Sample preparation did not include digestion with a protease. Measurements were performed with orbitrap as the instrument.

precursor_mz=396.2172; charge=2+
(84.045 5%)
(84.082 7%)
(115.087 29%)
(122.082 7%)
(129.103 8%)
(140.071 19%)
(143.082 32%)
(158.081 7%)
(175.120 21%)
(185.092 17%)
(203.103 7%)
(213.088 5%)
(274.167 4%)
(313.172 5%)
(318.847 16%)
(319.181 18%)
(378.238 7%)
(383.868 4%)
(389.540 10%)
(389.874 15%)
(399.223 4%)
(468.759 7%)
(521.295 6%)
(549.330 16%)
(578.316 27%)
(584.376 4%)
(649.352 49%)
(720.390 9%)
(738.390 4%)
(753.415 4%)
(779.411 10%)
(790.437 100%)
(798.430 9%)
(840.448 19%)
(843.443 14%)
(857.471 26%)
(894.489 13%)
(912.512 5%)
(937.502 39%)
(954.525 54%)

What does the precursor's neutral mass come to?
With 1.00728 as the proton mass, (m/z − 1.00728) × 2 = 790.420 Da.

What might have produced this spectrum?
AAAGVSSTK
Certainty: secure, 99%

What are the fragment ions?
{"521.30": "y5", "578.32": "y6 +G", "649.35": "y7 +A", "720.39": "y8 +A", "143.08": "b2 +AA", "129.10": "y1-H2O", "203.10": "y4-NH3^2", "115.09": "a2", "84.08": "imm(K-NH3)"}

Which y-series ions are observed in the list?
y5, y6, y7 and y8.

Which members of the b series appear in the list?
b2.

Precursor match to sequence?
By calculation the m/z is 396.2165, which means an error of +1.7 ppm.

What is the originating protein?
Melanoma-associated antigen B2 (MAGEB2, O15479), residues 72 to 80.